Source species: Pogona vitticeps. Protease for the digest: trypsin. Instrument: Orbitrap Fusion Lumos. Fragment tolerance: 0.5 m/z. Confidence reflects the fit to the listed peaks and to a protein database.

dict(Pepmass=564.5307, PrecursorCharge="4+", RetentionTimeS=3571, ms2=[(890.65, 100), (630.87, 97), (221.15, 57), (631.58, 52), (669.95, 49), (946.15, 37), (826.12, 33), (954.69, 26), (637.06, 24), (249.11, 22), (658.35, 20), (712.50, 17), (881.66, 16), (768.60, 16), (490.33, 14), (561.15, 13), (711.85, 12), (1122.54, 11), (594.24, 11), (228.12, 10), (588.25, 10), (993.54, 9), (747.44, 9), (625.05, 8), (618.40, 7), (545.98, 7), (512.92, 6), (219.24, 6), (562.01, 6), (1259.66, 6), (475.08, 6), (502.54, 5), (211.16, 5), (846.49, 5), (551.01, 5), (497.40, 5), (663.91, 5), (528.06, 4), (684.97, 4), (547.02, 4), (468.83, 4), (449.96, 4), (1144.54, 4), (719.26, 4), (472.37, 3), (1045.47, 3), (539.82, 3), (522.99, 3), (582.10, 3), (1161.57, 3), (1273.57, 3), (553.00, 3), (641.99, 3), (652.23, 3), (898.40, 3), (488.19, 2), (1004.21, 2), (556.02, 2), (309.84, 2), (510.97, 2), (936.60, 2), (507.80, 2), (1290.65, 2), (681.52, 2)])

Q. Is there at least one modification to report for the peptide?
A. No reportable modification.

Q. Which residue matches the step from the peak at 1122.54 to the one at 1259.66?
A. They sit 137.12 apart, and that matches histidine (H) (residue mass 137.06).

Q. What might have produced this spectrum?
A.
#1 TFVQEDIYHEFVEKSVER 99%

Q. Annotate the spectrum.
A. 221.15 (a2), 249.11 (b2), 309.84 (y5²⁺), 472.37 (y4-H2O), 490.33 (y4), 497.40 (y8²⁺), 588.25 (b5-NH3), 594.24 (y14³⁺), 618.40 (y5), 631.58 (b10²⁺), 637.06 (y15³⁺), 669.95 (y16³⁺), 711.85 (y11²⁺), 747.44 (y6), 768.60 (y12²⁺), 826.12 (y13²⁺), 846.49 (y7), 881.66 (y14-H2O²⁺), 890.65 (y14²⁺), 954.69 (y15²⁺), 993.54 (y8), 1004.21 (y16²⁺), 1122.54 (y9), 1259.66 (y10)

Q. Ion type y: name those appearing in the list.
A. y4, y5, y6, y7, y8, y9, y10, y11, y12, y13, y14, y15 and y16.